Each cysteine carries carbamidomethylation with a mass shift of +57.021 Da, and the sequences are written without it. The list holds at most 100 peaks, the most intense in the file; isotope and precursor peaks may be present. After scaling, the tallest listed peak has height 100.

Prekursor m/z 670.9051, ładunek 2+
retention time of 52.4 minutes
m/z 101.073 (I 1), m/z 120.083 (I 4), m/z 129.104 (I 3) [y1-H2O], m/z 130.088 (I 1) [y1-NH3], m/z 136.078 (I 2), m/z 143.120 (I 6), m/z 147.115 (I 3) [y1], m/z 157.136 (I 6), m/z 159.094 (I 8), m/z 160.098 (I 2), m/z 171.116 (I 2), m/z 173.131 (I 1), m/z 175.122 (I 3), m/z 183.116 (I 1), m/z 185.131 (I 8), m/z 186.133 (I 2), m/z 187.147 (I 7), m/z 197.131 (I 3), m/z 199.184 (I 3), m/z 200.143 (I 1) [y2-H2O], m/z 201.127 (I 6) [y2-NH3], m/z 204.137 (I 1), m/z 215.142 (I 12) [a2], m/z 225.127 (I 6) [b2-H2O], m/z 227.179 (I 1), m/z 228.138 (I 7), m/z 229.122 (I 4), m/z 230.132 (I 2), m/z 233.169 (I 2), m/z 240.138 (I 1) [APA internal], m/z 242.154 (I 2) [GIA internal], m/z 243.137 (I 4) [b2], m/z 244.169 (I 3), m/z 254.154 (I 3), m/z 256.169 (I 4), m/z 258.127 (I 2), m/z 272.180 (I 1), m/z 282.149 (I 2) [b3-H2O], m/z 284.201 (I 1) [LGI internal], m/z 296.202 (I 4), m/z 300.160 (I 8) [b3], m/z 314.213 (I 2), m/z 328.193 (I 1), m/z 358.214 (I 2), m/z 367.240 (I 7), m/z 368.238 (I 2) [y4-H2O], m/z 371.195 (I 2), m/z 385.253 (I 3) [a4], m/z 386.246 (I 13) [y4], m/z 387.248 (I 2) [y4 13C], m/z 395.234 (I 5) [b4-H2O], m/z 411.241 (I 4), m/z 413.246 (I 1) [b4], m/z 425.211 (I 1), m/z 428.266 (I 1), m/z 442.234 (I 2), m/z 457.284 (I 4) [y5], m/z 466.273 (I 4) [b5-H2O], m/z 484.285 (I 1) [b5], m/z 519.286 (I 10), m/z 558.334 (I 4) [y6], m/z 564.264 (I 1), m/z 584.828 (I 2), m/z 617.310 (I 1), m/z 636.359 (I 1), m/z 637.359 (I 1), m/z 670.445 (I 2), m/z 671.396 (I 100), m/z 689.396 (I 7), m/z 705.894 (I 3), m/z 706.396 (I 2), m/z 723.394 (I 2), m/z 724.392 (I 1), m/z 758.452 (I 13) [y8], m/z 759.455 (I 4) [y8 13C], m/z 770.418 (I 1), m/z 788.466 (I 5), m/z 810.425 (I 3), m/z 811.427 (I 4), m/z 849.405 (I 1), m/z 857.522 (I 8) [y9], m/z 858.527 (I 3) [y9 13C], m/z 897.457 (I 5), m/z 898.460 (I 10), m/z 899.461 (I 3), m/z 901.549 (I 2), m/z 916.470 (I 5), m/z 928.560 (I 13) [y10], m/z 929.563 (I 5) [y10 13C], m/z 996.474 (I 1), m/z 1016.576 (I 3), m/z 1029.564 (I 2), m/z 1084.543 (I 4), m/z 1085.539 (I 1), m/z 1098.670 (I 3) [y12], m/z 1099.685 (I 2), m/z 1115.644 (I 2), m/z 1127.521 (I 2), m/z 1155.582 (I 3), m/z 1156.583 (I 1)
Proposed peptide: ELGIAVSLTAPAAK - almost certain, 99%
PTMs: none; Molecular formula: C60H105N15O19; Calculated monoisotopic mass: 1339.7711 Da; Precursor mass error: +18.3 ppm; Backbone bonds with an ion: 9 of 13; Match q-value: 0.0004; Source protein: Lrp/AsnC family transcriptional regulator (CNY62_11590, A0A1D2L906); Protein positions: 22-35; Protein's organism: Brochothrix thermosphacta

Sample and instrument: Recorded for this sample: material: bacterial cells; medium: meat simulation medium; time: exponential growth phase. Proteins were subjected to digestion with trypsin. The spectra come from Q Exactive HF-X, and fragmentation was by HCD.